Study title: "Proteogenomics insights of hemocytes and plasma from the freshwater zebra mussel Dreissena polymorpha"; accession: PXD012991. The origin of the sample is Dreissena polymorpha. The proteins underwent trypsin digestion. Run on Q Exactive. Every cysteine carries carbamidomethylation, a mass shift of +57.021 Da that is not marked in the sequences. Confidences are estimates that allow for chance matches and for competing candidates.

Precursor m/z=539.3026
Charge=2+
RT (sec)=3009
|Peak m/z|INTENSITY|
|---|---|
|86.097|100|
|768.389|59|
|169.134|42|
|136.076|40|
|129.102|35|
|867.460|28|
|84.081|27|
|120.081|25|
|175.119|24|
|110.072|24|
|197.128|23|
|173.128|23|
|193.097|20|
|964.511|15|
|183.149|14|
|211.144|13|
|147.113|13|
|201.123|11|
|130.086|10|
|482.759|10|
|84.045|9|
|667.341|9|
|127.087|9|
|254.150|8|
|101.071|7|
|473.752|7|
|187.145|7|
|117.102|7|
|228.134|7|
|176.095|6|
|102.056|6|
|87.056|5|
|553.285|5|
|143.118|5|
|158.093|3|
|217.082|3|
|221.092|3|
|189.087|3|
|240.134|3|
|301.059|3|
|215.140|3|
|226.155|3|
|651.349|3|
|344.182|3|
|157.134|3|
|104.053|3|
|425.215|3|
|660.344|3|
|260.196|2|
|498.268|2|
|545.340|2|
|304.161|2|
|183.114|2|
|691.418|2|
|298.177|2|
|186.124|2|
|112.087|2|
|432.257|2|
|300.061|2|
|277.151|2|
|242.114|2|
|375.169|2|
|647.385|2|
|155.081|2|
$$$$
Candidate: IPVTELYSR
Confidence: 99%
Formula: C49H80N12O15 | Precursor mass error: +3.7 ppm | Explained intensity: 62% | Backbone bonds with an ion: 6 of 8 | Observed mass: 1076.591 Da
Ion assignments: 175.12 -> y1; 425.22 -> y3; 667.34 -> y5; 768.39 -> y6; 867.46 -> y7; 964.51 -> y8; 482.76 -> y8^2; 211.14 -> b2; 158.09 -> y1-NH3; 473.75 -> y8-H2O^2; 183.15 -> a2; 169.13 -> internal PV-CO; 173.13 -> internal VT-CO; 183.11 -> internal VT-H2O; 197.13 -> internal PV; 201.12 -> internal VT; 298.18 -> internal PVT; 344.18 -> internal TEL; 84.05 -> imm(E-H2O); 86.10 -> imm(L/I); 102.06 -> imm(E); 112.09 -> imm(R-NH3); 136.08 -> imm(Y)